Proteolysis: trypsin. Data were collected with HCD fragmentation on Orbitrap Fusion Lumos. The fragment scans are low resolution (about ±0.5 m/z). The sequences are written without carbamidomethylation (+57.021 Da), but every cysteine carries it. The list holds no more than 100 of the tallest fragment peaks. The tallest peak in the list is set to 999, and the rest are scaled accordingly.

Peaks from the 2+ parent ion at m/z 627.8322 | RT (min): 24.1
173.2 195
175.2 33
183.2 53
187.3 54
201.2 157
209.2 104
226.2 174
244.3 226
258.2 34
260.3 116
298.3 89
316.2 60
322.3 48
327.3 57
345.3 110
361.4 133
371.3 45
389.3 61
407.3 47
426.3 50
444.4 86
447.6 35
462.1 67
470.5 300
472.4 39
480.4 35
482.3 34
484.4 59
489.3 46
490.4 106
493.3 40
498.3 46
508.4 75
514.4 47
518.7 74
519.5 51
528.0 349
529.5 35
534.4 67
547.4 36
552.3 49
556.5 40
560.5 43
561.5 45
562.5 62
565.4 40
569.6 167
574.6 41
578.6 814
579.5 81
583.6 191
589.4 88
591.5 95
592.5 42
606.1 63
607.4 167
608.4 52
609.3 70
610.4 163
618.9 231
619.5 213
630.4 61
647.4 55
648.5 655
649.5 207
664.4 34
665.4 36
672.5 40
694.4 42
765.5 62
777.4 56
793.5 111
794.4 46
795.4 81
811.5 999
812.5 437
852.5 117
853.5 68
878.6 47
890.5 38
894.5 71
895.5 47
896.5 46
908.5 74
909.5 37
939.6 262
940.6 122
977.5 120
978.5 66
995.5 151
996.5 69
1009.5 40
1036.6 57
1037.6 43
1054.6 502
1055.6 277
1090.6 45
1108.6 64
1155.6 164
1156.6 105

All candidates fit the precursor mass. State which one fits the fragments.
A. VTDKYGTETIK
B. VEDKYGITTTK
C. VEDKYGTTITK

Answer: A (VTDKYGTETIK). Number of matched b and y ions: 23 for A, 4 for B and 9 for C.

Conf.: 99%
Marked peaks: 173.2: a2, 183.2: b2-H2O, 201.2: b2, 260.3: y2, 298.3: b3-H2O, 316.2: b3, 361.4: y3, 426.3: b4-H2O, 444.4: b4, 470.5: y8²⁺, 472.4: y4-H2O, 490.4: y4, 528.0: y9²⁺, 569.6: y10-H2O²⁺, 578.6: y10²⁺, 589.4: b5-H2O, 591.5: y5, 592.5: y5+i, 607.4: b5, 608.4: b5+i, 618.9: prec-H2O²⁺, 630.4: y6-H2O, 647.4: b6-NH3, 648.5: y6, 649.5: y6+i, 664.4: b6, 765.5: b7, 793.5: y7-H2O, 811.5: y7, 812.5: y7+i, 894.5: b8, 895.5: b8+i, 939.6: y8, 940.6: y8+i, 977.5: b9-H2O, 995.5: b9, 996.5: b9+i, 1036.6: y9-H2O, 1054.6: y9, 1055.6: y9+i, 1090.6: b10-H2O, 1108.6: b10, 1155.6: y10, 1156.6: y10+i